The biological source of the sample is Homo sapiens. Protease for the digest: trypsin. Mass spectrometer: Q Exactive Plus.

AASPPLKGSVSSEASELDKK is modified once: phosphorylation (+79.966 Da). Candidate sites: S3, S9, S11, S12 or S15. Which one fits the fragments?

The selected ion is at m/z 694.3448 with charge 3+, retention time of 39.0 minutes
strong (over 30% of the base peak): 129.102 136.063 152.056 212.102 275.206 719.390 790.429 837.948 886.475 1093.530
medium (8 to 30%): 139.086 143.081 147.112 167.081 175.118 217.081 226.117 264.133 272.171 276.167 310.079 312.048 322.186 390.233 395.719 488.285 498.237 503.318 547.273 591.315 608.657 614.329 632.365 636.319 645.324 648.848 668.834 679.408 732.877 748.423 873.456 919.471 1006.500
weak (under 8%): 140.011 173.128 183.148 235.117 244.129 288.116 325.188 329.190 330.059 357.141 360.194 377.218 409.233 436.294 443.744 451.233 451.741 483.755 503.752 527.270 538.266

The site is S3, that is, AAS(+79.97)PPLKGSVSSEASELDKK. The modification must be on S3, not on S9, to fit y13^2 at 668.834, y16^2 at 837.948 and y17^2 at 886.475. Modification at S3 explains y16^2 at 837.948, y17^2 at 886.475 and y10 at 1093.530; modification at S11 does not. It is S3, and not S12, that fits y16^2 at 837.948, y17^2 at 886.475 and y10 at 1093.530.

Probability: 99%
Peaks accounted for: 129.102 [y1-H2O]; 143.081 [b2]; 147.112 [y1]; 212.102 [b3-H3PO4]; 217.081 [internal SE]; 244.129 [internal DK]; 275.206 [y2]; 288.116 [internal SEA]; 310.079 [b3]; 360.194 [y6^2]; 390.233 [y3]; 395.719 [y7^2]; 451.233 [y8-H2O^2]; 503.318 [y4]; 503.752 [y9^2]; 538.266 [b11^2]; 547.273 [y10^2]; 591.315 [y17^3]; 632.365 [y5]; 668.834 [y13^2]; 719.390 [y6]; 732.877 [y14^2]; 790.429 [y7]; 837.948 [y16^2]; 886.475 [y17^2]; 919.471 [y8]; 1006.500 [y9]; 1093.530 [y10]